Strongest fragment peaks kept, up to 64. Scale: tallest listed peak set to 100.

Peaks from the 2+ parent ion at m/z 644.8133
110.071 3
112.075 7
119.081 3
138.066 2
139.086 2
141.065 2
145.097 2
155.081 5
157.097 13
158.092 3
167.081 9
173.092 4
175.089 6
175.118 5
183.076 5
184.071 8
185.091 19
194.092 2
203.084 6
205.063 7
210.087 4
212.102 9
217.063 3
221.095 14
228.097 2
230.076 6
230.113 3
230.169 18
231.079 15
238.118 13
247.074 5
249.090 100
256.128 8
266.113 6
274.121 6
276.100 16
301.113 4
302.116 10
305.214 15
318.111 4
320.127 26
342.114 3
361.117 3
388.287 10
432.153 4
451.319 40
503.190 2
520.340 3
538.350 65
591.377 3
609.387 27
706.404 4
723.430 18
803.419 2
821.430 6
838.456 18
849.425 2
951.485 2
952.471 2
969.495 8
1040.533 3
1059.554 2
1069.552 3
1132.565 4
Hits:
#1 M[+15.9949]TAMDNASK[+304.2071] 0.99
Mods: oxidation on M1 and a TMTpro tag on K9
Chemical formula: C45[13C]7H90N12[15N]2O19S2
Precursor error: -0.2 ppm
Matched intensity: 71%
Bonds covered: 7 of 8
Protein: ATP synthase F(1) complex subunit gamma, mitochondrial (Atp5f1c, Q91VR2)
Observed mass: 1287.612 Da
Residues the ladder does not order: M1-T2
Interpreted peaks:
145.097: internal-TA-CO
155.081: internal-TA-H2O
173.092: internal-TA
175.089: internal-AM-CO
185.091: b2-CH4SO
203.084: internal-AM
221.095: a2
230.076: internal-DN
231.079: b2-H2O
247.074: internal-MD
249.090: b2
256.128: b3-CH4SO
301.113: internal-DNA
302.116: b3-H2O
305.214: intact tag
318.111: internal-AMD
320.127: b3
361.117: internal-MDN
432.153: internal-AMDN
451.319: y1
520.340: y2-H2O
538.350: y2
591.377: y3-H2O
609.387: y3
706.404: y4-NH3
723.430: y4
821.430: y5-NH3
838.456: y5
951.485: y6-H2O
952.471: y6-NH3
969.495: y6
1040.533: y7

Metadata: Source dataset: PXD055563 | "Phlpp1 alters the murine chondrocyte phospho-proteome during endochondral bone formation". Organism(s): Mus musculus. Sample details: material: chondrocytes; extract: total protein (unenriched); fraction: 11. Proteolysis was carried out with trypsin. Mass spectrometer: Orbitrap Fusion Lumos.